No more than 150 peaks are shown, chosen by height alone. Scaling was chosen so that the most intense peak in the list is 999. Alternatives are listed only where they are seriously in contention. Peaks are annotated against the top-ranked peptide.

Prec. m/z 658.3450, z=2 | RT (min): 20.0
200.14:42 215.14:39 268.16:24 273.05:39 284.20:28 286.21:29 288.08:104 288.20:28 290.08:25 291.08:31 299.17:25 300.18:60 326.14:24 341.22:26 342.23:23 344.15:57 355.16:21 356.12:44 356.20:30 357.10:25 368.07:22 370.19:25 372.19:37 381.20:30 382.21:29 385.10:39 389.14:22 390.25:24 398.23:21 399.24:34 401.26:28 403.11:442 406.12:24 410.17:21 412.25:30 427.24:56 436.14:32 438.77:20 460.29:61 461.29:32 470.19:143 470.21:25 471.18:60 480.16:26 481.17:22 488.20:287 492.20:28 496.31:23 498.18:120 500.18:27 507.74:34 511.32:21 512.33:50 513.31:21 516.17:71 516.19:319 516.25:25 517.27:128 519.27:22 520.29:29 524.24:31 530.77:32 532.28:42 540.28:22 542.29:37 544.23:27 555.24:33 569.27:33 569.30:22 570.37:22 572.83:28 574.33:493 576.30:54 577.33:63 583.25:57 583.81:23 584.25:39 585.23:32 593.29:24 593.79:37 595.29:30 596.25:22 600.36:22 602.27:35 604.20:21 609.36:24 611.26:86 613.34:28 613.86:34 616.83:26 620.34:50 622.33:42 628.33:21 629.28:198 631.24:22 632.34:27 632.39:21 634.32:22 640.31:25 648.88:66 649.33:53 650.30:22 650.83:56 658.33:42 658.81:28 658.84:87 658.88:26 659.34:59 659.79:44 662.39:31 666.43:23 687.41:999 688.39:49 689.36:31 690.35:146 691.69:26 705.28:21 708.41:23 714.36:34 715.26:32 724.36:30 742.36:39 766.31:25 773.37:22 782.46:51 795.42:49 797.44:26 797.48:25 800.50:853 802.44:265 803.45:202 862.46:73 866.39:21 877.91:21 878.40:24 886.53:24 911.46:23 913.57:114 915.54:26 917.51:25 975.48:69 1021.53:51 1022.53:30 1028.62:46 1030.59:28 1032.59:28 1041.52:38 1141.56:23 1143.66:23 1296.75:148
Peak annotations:
y2	288.20
y4	460.29
y5	574.33
y6	687.41
y7	800.50
y8	913.57
y9	1028.62
b3	288.08
b4	403.11
b5	516.19
b6	629.28
b7	742.36
b11	1141.56
b4-H2O	385.10
b5-H2O	498.18
b6-H2O	611.26
a5	488.20
a7	714.36
precursor-H2O²⁺	649.33
int TL	215.14
int LNA	299.17
int LLN	341.22
int N(deam)DI	344.15
int LLNA	412.25
y4 iso1	461.29
Peptide candidates:
1. DGN(deam)DILLNATLR, 95%
Mods: deamidation on N3
Chemical formula: C55H94N16O21
Precursor mass error: -1.9 ppm
Matched intensity: 48%
Cleavages seen: 8 of 11
Order not fixed by the main ion series: D1-N3, A9-T10

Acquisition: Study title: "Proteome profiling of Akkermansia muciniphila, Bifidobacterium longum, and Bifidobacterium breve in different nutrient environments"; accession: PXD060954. Sampled organism(s): Akkermansia muciniphila ATCC BAA-835. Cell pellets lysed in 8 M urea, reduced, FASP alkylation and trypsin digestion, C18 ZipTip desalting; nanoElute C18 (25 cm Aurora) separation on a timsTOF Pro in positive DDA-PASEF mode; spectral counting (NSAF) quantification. Sample conditions: strain: ATCC BAA-835; treatment: monoculture; medium: BHI base medium; material: cell pellet; time: 24 h. The protease used was trypsin. Instrument = timsTOF Pro.